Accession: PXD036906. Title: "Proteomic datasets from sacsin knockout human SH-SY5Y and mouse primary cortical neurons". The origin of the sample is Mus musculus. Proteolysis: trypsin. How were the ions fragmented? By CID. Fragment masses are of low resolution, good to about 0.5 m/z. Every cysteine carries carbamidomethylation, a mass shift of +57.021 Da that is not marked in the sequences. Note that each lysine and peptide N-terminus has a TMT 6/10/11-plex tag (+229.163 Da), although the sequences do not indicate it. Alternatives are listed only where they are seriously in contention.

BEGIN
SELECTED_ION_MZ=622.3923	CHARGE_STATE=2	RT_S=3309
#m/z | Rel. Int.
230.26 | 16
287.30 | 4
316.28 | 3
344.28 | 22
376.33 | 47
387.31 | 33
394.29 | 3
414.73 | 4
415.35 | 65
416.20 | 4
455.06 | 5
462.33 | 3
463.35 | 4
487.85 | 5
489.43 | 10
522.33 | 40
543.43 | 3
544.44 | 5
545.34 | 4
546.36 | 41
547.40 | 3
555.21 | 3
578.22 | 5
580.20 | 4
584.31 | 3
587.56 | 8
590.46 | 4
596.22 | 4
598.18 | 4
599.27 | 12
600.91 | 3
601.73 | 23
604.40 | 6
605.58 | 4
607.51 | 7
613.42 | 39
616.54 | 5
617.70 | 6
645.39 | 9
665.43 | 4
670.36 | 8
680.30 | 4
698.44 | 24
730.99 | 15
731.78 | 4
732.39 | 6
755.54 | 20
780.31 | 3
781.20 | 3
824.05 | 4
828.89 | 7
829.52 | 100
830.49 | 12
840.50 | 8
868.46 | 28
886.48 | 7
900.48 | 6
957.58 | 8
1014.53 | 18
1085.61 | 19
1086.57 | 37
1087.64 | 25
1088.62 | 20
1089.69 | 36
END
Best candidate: GGAPSVGIK
Est. probability: 0.99
Calculated mass: 1242.7702 Da | Mass error: -0.1 ppm | Bonds covered: 8 of 8 | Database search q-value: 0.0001 | Protein match: Proteasome subunit alpha type-2 (Psma2, P49722)
Peak assignments:
287.30	b1
316.28	a2
344.28	b2
376.33	y1
387.31	a3
415.35	b3
416.20	b3+i
489.43	y2
546.36	y3
547.40	y3+i
599.27	b5
613.42	p-H2O²⁺
645.39	y4
680.30	b6-H2O
698.44	b6
732.39	y5
755.54	b7
829.52	y6
830.49	y6+i
840.50	a8
868.46	b8
900.48	y7
957.58	y8